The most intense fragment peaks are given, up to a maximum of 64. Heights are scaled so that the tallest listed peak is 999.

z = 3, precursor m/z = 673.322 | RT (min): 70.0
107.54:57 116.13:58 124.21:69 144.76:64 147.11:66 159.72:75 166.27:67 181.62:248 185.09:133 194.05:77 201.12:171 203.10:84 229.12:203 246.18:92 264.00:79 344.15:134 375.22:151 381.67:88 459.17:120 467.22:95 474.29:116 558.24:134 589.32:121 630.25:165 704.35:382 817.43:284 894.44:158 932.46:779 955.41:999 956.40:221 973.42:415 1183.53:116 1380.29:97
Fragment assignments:
147.11 → y(1) +K
246.18 → y(2) +V
375.22 → y(3) +E
474.29 → y(4) +V
589.32 → y(5) +D
704.35 → y(6) +D
817.43 → y(7) +L
932.46 → y(8) +D
894.44 → y(15)^2
973.42 → b(8)
955.41 → b(8)-H2O
956.40 → b(8)-NH3
1183.53 → b(10)-H2O
203.10 → a(2)
201.12 → internal-LD-CO
229.12 → internal-LD
344.15 → internal-DID
459.17 → internal-DLDD
Best candidate: ETLDRENDIDLDDVEVK, probability 0.99
Formula: C83H136N22O36; Intensity explained: 75%; Bonds covered: 10 of 16; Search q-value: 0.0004; Neutral mass: 2016.944 Da

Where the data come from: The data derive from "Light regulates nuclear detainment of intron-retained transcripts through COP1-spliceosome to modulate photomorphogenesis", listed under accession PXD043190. Sampled organism(s): Arabidopsis thaliana. Proteolysis: trypsin. Instrument: Orbitrap Fusion; fragmentation: HCD.